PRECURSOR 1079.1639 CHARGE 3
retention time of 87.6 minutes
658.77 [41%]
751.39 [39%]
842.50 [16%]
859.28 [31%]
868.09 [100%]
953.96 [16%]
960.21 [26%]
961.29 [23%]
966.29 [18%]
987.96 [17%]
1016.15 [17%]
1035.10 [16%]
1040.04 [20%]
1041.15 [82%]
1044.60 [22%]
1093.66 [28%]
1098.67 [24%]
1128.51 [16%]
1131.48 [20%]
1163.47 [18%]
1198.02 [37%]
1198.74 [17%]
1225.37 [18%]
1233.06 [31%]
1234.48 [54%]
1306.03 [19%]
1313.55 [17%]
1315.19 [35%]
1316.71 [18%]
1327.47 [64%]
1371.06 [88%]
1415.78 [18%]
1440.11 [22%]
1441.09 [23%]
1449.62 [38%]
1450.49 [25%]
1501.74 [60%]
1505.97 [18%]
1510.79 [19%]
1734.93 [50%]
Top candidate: DGWHSWPIAHQWPQGPSAVDAAFSW(ox)EEK
Certainty: 35%
Ions assigned:
| m/z | ion |
|---|---|
| 868.09 | y16 2+ |
| 1371.06 | y24 2+ |
| 1041.15 | y27 3+ |
| 1327.47 | y23 2+ |
| 1501.74 | b12 |
| 1234.48 | y22 2+ |
| 1734.93 | y16 |
| 658.77 | b11 2+ |
| 751.39 | b12 2+ or b6-H2O |
| 1198.02 | b22 2+ |
| 1315.19 | b24 2+ |
| 1093.66 | y19 2+ |
| 960.21 | y25 3+ |
| 1098.67 | y9 |
| 1225.37 | y22-H2O 2+ |
| 1016.15 | y18-H2O 2+ or y26-H2O 3+ |

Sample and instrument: Sample species: Homo sapiens. Plasma immunodepleted of 14 abundant proteins (MARS-14), acetone precipitated, S-Trap trypsin digestion; nanoLC (125 min gradient, C18) on Orbitrap Elite, label-free quantification with MaxQuant. Enzyme used for proteolysis: trypsin. Which instrument and fragmentation? LTQ Orbitrap Elite and CID. Expect fragment mass errors of up to 0.5 m/z.